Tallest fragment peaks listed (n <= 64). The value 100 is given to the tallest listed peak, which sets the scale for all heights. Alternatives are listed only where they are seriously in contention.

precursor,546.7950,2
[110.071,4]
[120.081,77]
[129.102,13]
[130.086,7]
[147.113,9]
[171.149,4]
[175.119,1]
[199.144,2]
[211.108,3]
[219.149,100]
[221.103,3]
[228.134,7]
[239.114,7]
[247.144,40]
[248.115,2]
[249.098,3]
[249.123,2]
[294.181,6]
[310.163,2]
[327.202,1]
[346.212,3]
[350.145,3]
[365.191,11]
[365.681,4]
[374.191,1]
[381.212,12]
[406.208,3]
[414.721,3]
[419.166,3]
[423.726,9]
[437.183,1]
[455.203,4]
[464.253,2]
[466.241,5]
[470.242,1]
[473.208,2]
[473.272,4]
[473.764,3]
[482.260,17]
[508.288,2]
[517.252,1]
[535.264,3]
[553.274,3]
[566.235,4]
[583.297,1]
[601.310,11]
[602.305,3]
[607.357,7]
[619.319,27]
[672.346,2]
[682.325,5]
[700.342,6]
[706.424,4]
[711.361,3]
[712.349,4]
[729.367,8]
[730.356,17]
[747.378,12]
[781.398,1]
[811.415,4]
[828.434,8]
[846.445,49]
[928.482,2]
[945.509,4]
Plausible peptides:
1. FVVQHTSFK (high, 99%)
Modifications: none
Chemical formula: C52H77N13O13
Monoisotopic mass: 1091.5764 Da
Bond coverage: 8 of 8
Source protein: Sulfotransferase 1A1 (SULT1A1, P50225)
Species: Homo sapiens
Peak identities:
- a(2), 219.149
- imm(F), 120.081
- y(7), 846.445
- b(2), 247.144
- y(5), 619.319
- y(6)-NH3, 730.356
- y(4), 482.260
- y(1)-H2O, 129.102
- y(3), 381.212
- y(6), 747.378
- y(5)-H2O, 601.310
- y(6)-H2O(2+), 365.191
- y(1), 147.113
- y(7)(2+), 423.726
- y(6)-H2O, 729.367
- y(7)-H2O, 828.434
- int VQ, 228.134
- y(1)-NH3, 130.086
- int HT, 239.114
- y(2), 294.181
- int VQHT, 466.241
- y(6)-NH3(2+), 365.681
- imm(H), 110.071
- int VV-CO, 171.149
- y(8), 945.509
- b(3), 346.212
- int HT-H2O, 221.103
- y(7)-H2O(2+), 414.721
- y(4)-H2O, 464.253
- y(5)(2+), 310.163
- int VV, 199.144
- int VVQ, 327.202
- y(6)(2+), 374.191
- b(7)-H2O, 781.398

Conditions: Species: Homo sapiens. The data were collected using HCD fragmentation.